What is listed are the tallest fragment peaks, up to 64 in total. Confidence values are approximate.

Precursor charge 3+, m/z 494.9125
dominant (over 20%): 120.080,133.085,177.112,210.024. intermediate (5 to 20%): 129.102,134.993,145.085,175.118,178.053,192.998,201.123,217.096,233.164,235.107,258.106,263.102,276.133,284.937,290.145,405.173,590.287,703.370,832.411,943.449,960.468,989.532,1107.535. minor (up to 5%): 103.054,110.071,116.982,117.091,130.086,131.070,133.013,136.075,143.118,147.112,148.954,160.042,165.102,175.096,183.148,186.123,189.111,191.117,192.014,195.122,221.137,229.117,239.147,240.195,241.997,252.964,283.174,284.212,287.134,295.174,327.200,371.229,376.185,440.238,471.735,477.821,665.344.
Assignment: FDLFQEIGKDDR
Est. probability: 99%
Mods: none
Chemical formula: C66H99N17O22
Share of listed intensity explained: 39%
Protein: Serpin B12 (SERPINB12, Q96P63)
Precursor neutral mass: 1481.716 Da
Identified fragments:
ion	m/z
Imm-F	120.08
y1	175.12
a2	235.11
b2	263.10
y5-NH3^2	287.13
y2	290.15
b3	376.19
y3	405.17
y8-H2O^2	471.74
y5	590.29
y6	703.37
y7	832.41
y8-NH3	943.45
y8	960.47
y9	1107.54

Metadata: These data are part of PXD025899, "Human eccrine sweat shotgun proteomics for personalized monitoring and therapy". Source organism: Homo sapiens. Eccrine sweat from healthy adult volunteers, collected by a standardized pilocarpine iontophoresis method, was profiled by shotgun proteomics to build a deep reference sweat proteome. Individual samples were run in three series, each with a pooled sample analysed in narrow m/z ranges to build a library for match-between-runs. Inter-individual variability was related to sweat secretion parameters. The sample: material: eccrine sweat; clinical group: healthy. Digestion: trypsin. These spectra were measured on Q Exactive Plus. Multiply charged fragments may be listed at their singly charged m/z, since the data were charge-deconvoluted.